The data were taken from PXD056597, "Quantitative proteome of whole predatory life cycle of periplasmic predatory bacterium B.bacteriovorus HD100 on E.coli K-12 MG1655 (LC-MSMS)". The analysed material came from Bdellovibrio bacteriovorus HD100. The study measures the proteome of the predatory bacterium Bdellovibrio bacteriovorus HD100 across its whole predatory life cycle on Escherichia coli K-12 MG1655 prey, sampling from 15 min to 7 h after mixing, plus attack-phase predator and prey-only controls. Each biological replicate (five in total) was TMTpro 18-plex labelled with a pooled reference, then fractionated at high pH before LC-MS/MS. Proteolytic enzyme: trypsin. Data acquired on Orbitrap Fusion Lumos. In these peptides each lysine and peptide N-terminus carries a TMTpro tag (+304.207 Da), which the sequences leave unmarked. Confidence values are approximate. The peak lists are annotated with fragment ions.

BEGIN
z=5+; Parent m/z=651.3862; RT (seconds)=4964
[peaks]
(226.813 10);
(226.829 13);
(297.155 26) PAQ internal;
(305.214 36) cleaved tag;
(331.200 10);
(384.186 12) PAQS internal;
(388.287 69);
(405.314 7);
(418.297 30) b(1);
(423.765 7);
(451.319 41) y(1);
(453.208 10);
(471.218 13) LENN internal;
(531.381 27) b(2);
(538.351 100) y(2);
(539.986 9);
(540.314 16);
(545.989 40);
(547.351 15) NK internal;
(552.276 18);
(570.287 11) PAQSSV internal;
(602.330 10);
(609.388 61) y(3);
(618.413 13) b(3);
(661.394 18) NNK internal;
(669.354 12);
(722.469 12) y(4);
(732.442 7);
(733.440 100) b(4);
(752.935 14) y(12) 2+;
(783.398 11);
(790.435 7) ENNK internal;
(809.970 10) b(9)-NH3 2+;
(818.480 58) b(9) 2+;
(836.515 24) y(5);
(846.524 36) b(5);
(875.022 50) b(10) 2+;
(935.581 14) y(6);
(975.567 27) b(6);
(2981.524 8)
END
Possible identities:
- LISDLENNKIPAQSSVVNLASK [0.99]
Formula: C125[13C]21H249N31[15N]6O44 | Cleavages seen: 14 of 21 | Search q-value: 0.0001 | Source protein: Uncharacterized protein (Bd2212, Q6ML11) | Position in protein: 617-638 | Organism: Bdellovibrio bacteriovorus | Residues the ladder does not order: N7-K9, P11-V16